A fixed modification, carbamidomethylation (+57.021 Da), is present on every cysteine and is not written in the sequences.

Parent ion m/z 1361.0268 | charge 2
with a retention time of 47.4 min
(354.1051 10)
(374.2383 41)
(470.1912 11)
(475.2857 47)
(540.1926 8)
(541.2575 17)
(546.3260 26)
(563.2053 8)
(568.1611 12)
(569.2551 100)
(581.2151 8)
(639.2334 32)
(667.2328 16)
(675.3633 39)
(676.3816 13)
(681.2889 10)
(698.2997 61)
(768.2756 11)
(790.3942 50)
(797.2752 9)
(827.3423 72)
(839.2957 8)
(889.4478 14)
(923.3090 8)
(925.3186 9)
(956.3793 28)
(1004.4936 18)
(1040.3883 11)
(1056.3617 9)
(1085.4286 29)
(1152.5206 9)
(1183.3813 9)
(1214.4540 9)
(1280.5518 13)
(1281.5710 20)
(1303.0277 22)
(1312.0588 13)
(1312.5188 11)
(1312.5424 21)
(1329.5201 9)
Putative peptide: GDLS(+79.97)DVEEEEEEEM(+15.99)DVDEATGAVK (99%)
Error: -1.1 ppm
Matched intensity: 75%
Measured neutral mass: 2720.039 Da
Annotated peaks:
(354.1051 10) (n/a)
(374.2383 41) (y4)
(470.1912 11) (b5-H3PO4)
(475.2857 47) (y5)
(540.1926 8) (n/a)
(541.2575 17) (n/a)
(546.3260 26) (y6)
(563.2053 8) (n/a)
(568.1611 12) (b5)
(569.2551 100) (b6-H3PO4)
(581.2151 8) (n/a)
(639.2334 32) (a6)
(667.2328 16) (b6)
(675.3633 39) (y7)
(676.3816 13) (n/a)
(681.2889 10) (n/a)
(698.2997 61) (b7-H3PO4)
(768.2756 11) (n/a)
(790.3942 50) (y8)
(797.2752 9) (n/a)
(827.3423 72) (b8-H3PO4)
(839.2957 8) (n/a)
(889.4478 14) (y9)
(923.3090 8) (n/a)
(925.3186 9) (b8)
(956.3793 28) (b9-H3PO4)
(1004.4936 18) (y10)
(1040.3883 11) (n/a)
(1056.3617 9) (n/a)
(1085.4286 29) (b10-H3PO4)
(1152.5206 9) (n/a)
(1183.3813 9) (b10)
(1214.4540 9) (b11-H3PO4)
(1280.5518 13) (y12)
(1281.5710 20) (n/a)
(1303.0277 22) (n/a)
(1312.0588 13) (p-H3PO4++)
(1312.5188 11) (n/a)
(1312.5424 21) (n/a)
(1329.5201 9) (n/a)

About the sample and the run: The biological source of the sample is Homo sapiens. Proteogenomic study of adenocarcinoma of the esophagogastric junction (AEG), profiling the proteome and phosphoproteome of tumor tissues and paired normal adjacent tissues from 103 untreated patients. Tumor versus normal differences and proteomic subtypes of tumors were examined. Proteolysis: trypsin. Instrument: autoflex.